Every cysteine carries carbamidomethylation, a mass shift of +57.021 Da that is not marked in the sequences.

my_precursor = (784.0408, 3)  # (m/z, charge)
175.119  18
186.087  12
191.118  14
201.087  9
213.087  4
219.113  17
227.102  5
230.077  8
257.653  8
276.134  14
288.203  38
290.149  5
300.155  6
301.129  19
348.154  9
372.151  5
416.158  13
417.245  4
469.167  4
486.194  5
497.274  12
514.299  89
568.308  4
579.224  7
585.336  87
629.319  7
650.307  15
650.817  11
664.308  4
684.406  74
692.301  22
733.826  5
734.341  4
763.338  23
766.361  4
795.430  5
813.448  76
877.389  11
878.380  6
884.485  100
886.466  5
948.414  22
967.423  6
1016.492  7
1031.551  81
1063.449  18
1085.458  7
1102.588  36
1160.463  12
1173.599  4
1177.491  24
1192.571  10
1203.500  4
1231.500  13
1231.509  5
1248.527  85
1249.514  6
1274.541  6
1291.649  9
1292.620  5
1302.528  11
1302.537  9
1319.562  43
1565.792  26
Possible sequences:
1. YHDYLANADNAAFAEVAPELR (99%)
Modified residues: none | Monoisotopic mass: 2349.1026 Da | Precursor mass error: -0.9 ppm | Explained intensity: 85% | Bonds covered: 19 of 20 | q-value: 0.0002 | Specificity: one end was not made by the enzyme | Residues whose order the peaks leave open: Y1-H2
Peak annotations:
m/z 175.12: y1
m/z 186.09: internal AN
m/z 191.12: internal AF-CO
m/z 201.09: internal AE
m/z 219.11: internal AF
m/z 227.10: internal PE
m/z 230.08: internal DN
m/z 257.65: y4++
m/z 288.20: y2
m/z 290.15: internal AAF
m/z 300.16: internal AEV
m/z 301.13: b2
m/z 348.15: internal FAE
m/z 372.15: internal ANAD
m/z 416.16: b3
m/z 417.25: y3
m/z 497.27: y4-NH3
m/z 514.30: y4
m/z 568.31: y5-NH3
m/z 579.22: b4
m/z 585.34: y5
m/z 664.31: a5
m/z 684.41: y6
m/z 692.30: b5
m/z 733.83: b13++
m/z 763.34: b6
m/z 795.43: y7-H2O
m/z 813.45: y7
m/z 877.39: b7
m/z 884.49: y8
m/z 948.41: b8
m/z 1016.49: y19-H2O++
m/z 1031.55: y9
m/z 1063.45: b9
m/z 1102.59: y10
m/z 1160.46: b10-NH3
m/z 1177.49: b10
m/z 1231.50: b11-NH3
m/z 1248.53: b11
m/z 1302.54: b12-NH3
m/z 1319.56: b12

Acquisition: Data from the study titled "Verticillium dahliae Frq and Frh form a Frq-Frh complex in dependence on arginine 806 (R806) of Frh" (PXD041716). Sampled organism(s): Verticillium dahliae JR2. Experimental condition: strain: JR2; material: mycelium; medium: simulated xylem medium; time: 2 days; extract: GFP pull-down eluate. Protein cleavage by trypsin. Spectra from Q Exactive HF. Peaks come from MaxQuant's processed lists, in which most multiply charged fragments are given as 1+.